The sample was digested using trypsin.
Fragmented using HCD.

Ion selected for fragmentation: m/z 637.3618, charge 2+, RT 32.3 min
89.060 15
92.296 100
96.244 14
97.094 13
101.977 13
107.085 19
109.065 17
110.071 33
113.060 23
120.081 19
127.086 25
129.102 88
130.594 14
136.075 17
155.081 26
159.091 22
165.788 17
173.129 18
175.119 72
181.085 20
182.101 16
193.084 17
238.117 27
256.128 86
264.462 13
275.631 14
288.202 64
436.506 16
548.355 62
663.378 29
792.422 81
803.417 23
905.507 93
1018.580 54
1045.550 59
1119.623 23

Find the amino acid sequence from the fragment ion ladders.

Converting the precursor at m/z 637.3618 (2+) to neutral mass gives 1272.709 Da.

y series read C-terminus first; origin at water plus a proton (19.018):
y1 175.119: +156.101 = R
y2 288.202: +113.083 = L/I
y4 548.355: +260.153 = maybe F + L/I; order not shown
y5 663.378: +115.023 = D
y6 792.422: +129.044 = E
y7 905.507: +113.085 = L/I
y8 1018.580: +113.073 = L/I
y9 1119.623: +101.043 = T
Last y ion to whole peptide (MH+): 154.09 = maybe G + P; order not shown

b ladder (N-terminus first), start = proton (1.007):
b2 155.081: +154.074 = maybe G + P; order not shown
b3 256.128: +101.047 = T

Partial sequence: <gap 154.074>TLLED<gap 260.153>LR. Each L may be isoleucine.

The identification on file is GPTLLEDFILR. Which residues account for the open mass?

GP weighs 154.074, for the gap of 154.074.
FI weighs 260.152, for the gap of 260.153.
Its calculated mass is 1272.708 Da, and the precursor gives 1272.709.

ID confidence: firm
Fragment annotation:
mz,ion
175.12,y1 +R
288.20,y2 +L
548.36,y4 +FI
663.38,y5 +D
792.42,y6 +E
905.51,y7 +L
1018.58,y8 +L
1119.62,y9 +T
155.08,b2 +GP
256.13,b3 +T
238.12,b3-H2O
127.09,a2
120.08,Imm-F